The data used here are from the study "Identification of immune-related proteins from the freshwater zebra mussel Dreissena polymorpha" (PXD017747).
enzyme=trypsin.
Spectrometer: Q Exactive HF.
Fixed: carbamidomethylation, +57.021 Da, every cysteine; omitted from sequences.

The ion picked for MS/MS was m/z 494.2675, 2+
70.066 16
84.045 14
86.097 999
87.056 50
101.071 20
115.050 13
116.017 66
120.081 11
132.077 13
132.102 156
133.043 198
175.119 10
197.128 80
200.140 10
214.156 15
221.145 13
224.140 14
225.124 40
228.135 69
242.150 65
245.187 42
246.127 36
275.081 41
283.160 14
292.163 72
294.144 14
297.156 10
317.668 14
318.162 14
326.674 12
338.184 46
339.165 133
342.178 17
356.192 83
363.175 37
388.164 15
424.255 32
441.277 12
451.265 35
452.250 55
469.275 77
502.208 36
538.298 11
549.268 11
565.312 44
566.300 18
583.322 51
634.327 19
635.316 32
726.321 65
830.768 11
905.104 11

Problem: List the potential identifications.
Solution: QLNLNCLI
Reliability: confident

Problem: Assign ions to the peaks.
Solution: 84.045 is imm. Q-NH3; 86.097 is imm. L/I; 87.056 is imm. N; 101.071 is a1; 132.102 is y1; 133.043 is imm. C(cam); 200.140 is LN-CO internal; 214.156 is a2; 224.140 is b2-H2O; 225.124 is b2-NH3; 228.135 is LN internal; 242.150 is b2; 245.187 is y2; 275.081 is NC internal; 338.184 is b3-H2O; 339.165 is b3-NH3; 342.178 is NLN internal; 356.192 is b3; 388.164 is LNC internal; 451.265 is b4-H2O; 452.250 is b4-NH3; 469.275 is b4; 502.208 is NLNC internal; 565.312 is b5-H2O; 566.300 is b5-NH3; 583.322 is b5; 726.321 is b6-NH3

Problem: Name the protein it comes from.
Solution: Uncharacterized protein (DPMN_114153, A0A9D4KIX5), residues 558 to 565 (shared; other genes: 1).